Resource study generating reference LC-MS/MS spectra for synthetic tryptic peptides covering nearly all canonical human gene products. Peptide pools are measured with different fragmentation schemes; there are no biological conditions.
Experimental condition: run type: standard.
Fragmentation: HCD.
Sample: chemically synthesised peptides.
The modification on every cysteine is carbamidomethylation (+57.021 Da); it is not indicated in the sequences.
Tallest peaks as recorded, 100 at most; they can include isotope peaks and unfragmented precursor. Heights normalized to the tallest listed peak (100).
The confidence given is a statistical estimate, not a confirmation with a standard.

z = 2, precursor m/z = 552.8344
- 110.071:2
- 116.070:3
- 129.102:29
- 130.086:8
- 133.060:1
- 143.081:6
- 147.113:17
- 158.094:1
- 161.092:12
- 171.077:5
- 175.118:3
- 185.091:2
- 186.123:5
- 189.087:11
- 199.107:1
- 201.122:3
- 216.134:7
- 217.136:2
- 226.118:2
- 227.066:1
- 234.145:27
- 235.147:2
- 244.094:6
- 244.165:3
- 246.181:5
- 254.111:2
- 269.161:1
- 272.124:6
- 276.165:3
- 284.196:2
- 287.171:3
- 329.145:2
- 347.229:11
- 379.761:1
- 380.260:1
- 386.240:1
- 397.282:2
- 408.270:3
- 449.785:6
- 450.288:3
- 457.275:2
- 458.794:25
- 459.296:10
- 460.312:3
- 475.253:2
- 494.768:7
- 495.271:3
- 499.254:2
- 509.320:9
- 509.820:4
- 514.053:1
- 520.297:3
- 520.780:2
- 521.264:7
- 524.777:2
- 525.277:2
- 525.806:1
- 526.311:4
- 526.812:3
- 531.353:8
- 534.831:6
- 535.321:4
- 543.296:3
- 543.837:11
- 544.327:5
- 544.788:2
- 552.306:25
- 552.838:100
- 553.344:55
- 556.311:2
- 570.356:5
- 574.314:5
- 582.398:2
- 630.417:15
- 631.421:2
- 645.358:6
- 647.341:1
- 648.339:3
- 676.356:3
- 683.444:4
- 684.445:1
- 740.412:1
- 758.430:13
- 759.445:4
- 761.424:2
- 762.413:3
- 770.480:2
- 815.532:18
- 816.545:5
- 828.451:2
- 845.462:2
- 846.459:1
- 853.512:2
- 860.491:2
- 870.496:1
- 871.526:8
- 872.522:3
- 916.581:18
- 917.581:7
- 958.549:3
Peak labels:
129.102	y1-H2O
130.086	y1-NH3
147.113	y1
161.092	a2
171.077	b2-H2O
186.123	internal-GK
189.087	b2
201.122	internal-LS
216.134	y2-H2O
217.136	y2-H2O isotope
234.145	y2
235.147	y2 isotope
269.161	internal-TGK-H2O
272.124	b3-H2O
284.196	internal-VAI
287.171	internal-TGK
329.145	b4-H2O
347.229	y3
379.761	y7++
380.260	y7++ isotope
386.240	internal-TGKV
397.282	internal-VAIL
408.270	y8++
449.785	y9-H2O++
450.288	y9-H2O++ isotope
458.794	y9++
459.296	y9++ isotope
460.312	y4
475.253	b5
509.320	y10++
509.820	y10++ isotope
531.353	y5
543.837	parent-H2O++
544.327	parent-NH3++
552.838	parent++
553.344	parent++ isotope
556.311	b6-H2O
574.314	b6
630.417	y6
631.421	y6 isotope
645.358	b7
758.430	b8
815.532	y8
853.512	b9-H2O
871.526	b9
872.522	b9 isotope
916.581	y9
917.581	y9 isotope
958.549	b10
Proposed peptide: STTGKVAILSK
ID confidence: almost certain, 99%
PTMs: none
Formula: C48H89N13O16
Precursor mass error: -0.7 ppm
Explained intensity: 75%